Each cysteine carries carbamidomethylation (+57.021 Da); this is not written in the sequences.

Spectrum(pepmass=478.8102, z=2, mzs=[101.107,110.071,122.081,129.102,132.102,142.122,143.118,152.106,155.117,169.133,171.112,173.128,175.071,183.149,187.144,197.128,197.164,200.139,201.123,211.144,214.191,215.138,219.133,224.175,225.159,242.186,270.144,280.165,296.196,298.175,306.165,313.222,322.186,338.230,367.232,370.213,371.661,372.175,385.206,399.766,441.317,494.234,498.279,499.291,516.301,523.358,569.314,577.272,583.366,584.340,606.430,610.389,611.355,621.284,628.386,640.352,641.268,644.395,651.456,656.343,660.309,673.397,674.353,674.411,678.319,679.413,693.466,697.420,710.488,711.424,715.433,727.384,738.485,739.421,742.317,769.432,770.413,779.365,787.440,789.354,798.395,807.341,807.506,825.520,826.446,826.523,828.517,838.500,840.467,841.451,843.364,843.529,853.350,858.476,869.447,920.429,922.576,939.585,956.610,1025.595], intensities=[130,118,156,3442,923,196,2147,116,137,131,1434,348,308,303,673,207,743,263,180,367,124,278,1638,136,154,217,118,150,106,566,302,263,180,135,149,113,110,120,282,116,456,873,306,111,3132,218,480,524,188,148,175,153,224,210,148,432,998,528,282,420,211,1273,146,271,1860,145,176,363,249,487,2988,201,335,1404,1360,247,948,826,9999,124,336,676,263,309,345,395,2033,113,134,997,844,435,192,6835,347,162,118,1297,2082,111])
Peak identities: y1 at 132.102, y2 at 219.133, y3 at 306.165, y5 at 516.301, y6 at 644.395, y7 at 715.433, y8 at 828.517, b2 at 242.186, b3 at 313.222, b4 at 441.317, b6 at 651.456, b7 at 738.485, b8 at 825.520, y2-18 at 201.123, y7-18 at 697.420, b2-18 at 224.175, b2-17 at 225.159, b3-17 at 296.196, b8-18 at 807.506, a1 at 101.107, a2 at 214.191, a7 at 710.488, parent at 956.610, PLS-18 internal at 280.165, PLS internal at 298.175, PLSS internal at 385.206
Interpretation: KIAKPLSSL
Match probability: 60%
Competing matches: KLAKPLSSL (prob. 35%)
Mass alone cannot separate the I and L versions.

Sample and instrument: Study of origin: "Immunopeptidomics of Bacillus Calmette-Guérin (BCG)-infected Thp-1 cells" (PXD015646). Sample details: organism: Homo sapiens infected with Mycobacterium bovis BCG; strain: THP-1; material: macrophage-like cells (PMA-differentiated); treatment: infection with BCG-GFP; extract: HLA class I-bound peptides (W6/32 immunoprecipitation); fraction: pooled odd HPLC fractions. Enzyme field: none; sample not digested. Instrument | Orbitrap Fusion Lumos.